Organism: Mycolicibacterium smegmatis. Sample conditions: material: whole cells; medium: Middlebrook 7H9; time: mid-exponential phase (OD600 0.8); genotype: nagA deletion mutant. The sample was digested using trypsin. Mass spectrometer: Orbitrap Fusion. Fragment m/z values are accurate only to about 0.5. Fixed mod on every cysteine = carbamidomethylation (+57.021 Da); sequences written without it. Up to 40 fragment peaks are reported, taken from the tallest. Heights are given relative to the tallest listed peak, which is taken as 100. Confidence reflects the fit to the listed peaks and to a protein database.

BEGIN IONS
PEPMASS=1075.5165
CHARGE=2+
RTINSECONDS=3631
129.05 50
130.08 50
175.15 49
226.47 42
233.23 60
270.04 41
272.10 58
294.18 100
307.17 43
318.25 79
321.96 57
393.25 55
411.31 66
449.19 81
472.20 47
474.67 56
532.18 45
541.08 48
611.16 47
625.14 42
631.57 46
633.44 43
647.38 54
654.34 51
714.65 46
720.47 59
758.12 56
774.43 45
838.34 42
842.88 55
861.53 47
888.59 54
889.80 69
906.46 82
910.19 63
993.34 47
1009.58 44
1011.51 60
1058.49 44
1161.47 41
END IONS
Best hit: EPLAPYGSSSPAM[Oxidation]NAVIAACK, fairly confident, 90%
Elemental formula: C92H148N24O31S2
Calculated monoisotopic mass: 2149.0184 Da
Precursor mass error: +0.0 ppm
Matched intensity: 18%
From protein: Adenosylmethionine--8-amino-7-oxononanoate transaminase (MSMEG_2450, A0QV52)
Protein's organism: Mycolicibacterium smegmatis
Order taken from the database: E1-A4, P5-S10, P11-A12, M13-I17, C20-K21
Explained peaks: 307.17 [y2], 449.19 [y4], 993.34 [y9], 1161.47 [y11], 411.31 [b4], 129.05 [y1-18], 393.25 [b4-18]